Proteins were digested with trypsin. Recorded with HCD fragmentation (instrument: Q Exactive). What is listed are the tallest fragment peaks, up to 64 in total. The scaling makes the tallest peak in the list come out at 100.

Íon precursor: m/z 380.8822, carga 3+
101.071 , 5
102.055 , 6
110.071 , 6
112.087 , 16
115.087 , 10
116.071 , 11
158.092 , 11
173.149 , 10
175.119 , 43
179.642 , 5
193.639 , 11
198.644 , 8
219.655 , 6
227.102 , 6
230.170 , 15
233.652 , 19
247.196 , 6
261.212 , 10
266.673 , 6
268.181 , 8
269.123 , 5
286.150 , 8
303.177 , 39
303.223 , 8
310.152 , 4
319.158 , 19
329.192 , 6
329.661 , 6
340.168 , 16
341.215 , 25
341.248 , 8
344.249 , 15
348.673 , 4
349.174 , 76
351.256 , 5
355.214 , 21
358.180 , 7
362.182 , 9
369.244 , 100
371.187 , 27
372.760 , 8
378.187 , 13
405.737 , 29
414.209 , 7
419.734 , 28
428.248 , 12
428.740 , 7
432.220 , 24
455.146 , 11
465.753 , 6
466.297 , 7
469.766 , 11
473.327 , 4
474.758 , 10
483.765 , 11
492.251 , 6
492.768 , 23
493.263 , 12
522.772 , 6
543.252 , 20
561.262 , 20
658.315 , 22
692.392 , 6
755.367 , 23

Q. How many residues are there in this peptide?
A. The peptide is 7 residues long.

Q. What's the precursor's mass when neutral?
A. 1139.625 Da, obtained as 3 × (m/z − 1.00728).

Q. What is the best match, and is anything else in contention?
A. (+229.16)-RPPEEQR - very strong, 99%

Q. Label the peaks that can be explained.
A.
y1	175.119
y2	303.177
y3	432.220
y4	561.262
y5	658.315
y5(2+)	329.661
y6	755.367
y6(2+)	378.187
b1(2+)	193.639
b4(2+)	355.214
b5(2+)	419.734
b6(2+)	483.765
y1-NH3	158.092
y2-NH3	286.150
y3-H2O	414.209
y4-H2O	543.252
b2-NH3	466.297
b2-NH3(2+)	233.652
b4-NH3	692.392
b6-H2O(2+)	474.758
imm Q	101.071
imm E	102.055
imm R-NH3	112.087
intact tag	230.170

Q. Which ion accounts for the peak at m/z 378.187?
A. It is y6(2+) at m/z 378.187: the last 6 residues (PPEEQR), charge 2+.

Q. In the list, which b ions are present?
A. b1, b4, b5 and b6.